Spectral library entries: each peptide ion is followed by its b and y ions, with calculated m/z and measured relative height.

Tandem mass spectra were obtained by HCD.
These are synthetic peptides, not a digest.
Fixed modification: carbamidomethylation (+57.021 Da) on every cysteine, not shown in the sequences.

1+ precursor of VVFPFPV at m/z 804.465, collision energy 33
- 199.144;13% b2
- 215.139;100% y2
- 346.213;5% b3
- 362.207;9% y3
- 443.265;9% b4
- 459.260;11% y4
- 590.334;1% b5
- 606.329;9% y5

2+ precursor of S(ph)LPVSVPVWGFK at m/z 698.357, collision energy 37
- 147.113;8% y1
- 294.181;6% y2
- 351.203;16% y3
- 367.205;1% y6 2+
- 378.142;1% b3
- 537.282;37% y4
- 558.316;7% y10 2+
- 636.350;3% y5
- 733.403;100% y6
- 832.472;12% y7
- 919.504;71% y8
- 1018.572;26% y9
- 1115.625;11% y10

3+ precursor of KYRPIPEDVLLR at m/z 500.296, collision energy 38
- 175.119;52% y1
- 201.147;1% y3 2+
- 224.637;2% b3 2+
- 273.163;8% b4 2+
- 288.203;25% y2
- 292.166;1% b2
- 308.195;2% y5 2+
- 329.705;8% b5 2+
- 378.232;7% b6 2+
- 401.287;61% y3
- 421.243;22% y7 2+
- 442.753;3% b7 2+
- 448.267;15% b3
- 500.267;12% b8 2+
- 500.355;94% y4
- 545.319;9% b4
- 549.801;2% b9 2+
- 604.362;12% y10 2+
- 615.382;100% y5
- 658.404;42% b5
- 685.893;69% y11 2+
- 744.425;70% y6
- 841.478;67% y7
- 884.499;3% b7
- 954.562;2% y8
- 999.526;14% b8
- 1051.615;19% y9
- 1098.594;1% b9

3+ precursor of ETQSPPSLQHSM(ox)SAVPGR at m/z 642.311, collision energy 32
- 175.119;3% y1
- 231.098;2% b2
- 329.193;24% y3
- 359.156;4% b3
- 428.262;3% y4
- 446.188;4% b4
- 479.232;5% y9 2+
- 499.299;2% y5
- 543.261;2% y10 2+
- 586.331;5% y6
- 599.803;4% y11 2+
- 643.320;8% y12 2+
- 691.846;32% y13 2+
- 733.366;3% y7
- 740.372;100% y14 2+
- 783.888;20% y15 2+
- 820.398;6% y8
- 840.410;2% b8
- 957.457;5% y9
- 1085.516;3% y10
- 1285.632;2% y12
- 1382.685;3% y13

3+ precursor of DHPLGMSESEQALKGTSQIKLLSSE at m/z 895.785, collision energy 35
- 148.060;5% y1
- 253.093;100% b2
- 322.124;4% y3
- 350.146;7% b3
- 435.209;2% y4
- 463.230;4% b4
- 520.251;3% b5
- 548.293;2% y5
- 606.253;1% b11 2+
- 641.772;1% b12 2+
- 651.292;3% b6
- 676.388;6% y6
- 789.472;1% y7
- 867.367;3% b8
- 954.399;1% b9
- 1005.483;1% b19 2+
- 1083.441;2% b10
- 1112.062;2% y21 2+
- 1162.631;4% y11
- 1211.500;1% b11
- 1217.131;4% y23 2+
- 1282.537;2% b12
- 1290.726;1% y12
- 1395.621;1% b13

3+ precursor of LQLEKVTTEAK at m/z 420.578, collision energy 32
- 147.113;61% y1
- 218.150;87% y2
- 242.150;64% b2
- 347.193;13% y3
- 355.234;6% b3
- 388.729;42% y7 2+
- 448.240;38% y4
- 453.251;14% y8 2+
- 457.271;3% b8 2+
- 484.277;4% b4
- 509.793;49% y9 2+
- 549.288;100% y5
- 557.311;4% b10 2+
- 573.822;13% y10 2+
- 648.356;79% y6
- 776.451;54% y7
- 905.494;27% y8
- 1018.578;2% y9

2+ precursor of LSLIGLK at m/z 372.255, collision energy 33
- 147.113;37% y1
- 201.123;33% b2
- 260.197;20% y2
- 314.207;6% b3
- 317.218;77% y3
- 430.302;48% y4
- 484.313;4% b5
- 543.386;38% y5
- 630.419;100% y6

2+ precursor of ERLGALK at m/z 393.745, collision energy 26
- 147.113;75% y1
- 260.197;16% y2
- 286.151;2% b2
- 329.224;16% y6 2+
- 388.255;2% y4
- 456.257;3% b4
- 501.340;3% y5
- 527.294;79% b5
- 640.378;100% b6

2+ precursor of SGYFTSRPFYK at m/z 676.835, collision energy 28
- 145.061;4% b2
- 147.113;23% y1
- 308.124;54% b3
- 310.176;21% y2
- 400.190;3% b7 2+
- 448.717;1% b8 2+
- 449.743;4% y7 2+
- 455.193;5% b4
- 457.245;3% y3
- 523.277;36% y8 2+
- 554.297;22% y4
- 556.240;2% b5
- 603.783;2% b10 2+
- 604.809;38% y9 2+
- 633.319;22% y10 2+
- 710.398;9% y5
- 797.430;43% y6
- 799.373;25% b7
- 896.426;1% b8
- 898.478;100% y7
- 1043.495;28% b9
- 1045.547;88% y8
- 1206.558;25% b10
- 1208.610;8% y9
- 1265.631;1% y10

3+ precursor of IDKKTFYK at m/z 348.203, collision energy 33
- 147.113;100% y1
- 229.118;3% b2
- 293.682;3% b5 2+
- 310.176;34% y2
- 407.745;7% y6 2+
- 457.245;15% y3
- 465.258;8% y7 2+
- 558.292;23% y4
- 586.356;20% b5
- 686.387;25% y5
- 814.482;3% y6

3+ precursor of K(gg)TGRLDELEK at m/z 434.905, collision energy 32
- 147.113;35% y1
- 276.155;11% y2
- 389.239;8% y3
- 393.217;2% b6 2+
- 457.738;3% b7 2+
- 480.261;46% y8 2+
- 514.280;1% b8 2+
- 518.282;10% y4
- 530.785;100% y9 2+
- 633.309;4% y5
- 746.393;3% y6
- 785.426;11% b6
- 914.469;20% b7
- 959.516;2% y8
- 1027.553;2% b8
- 1060.563;6% y9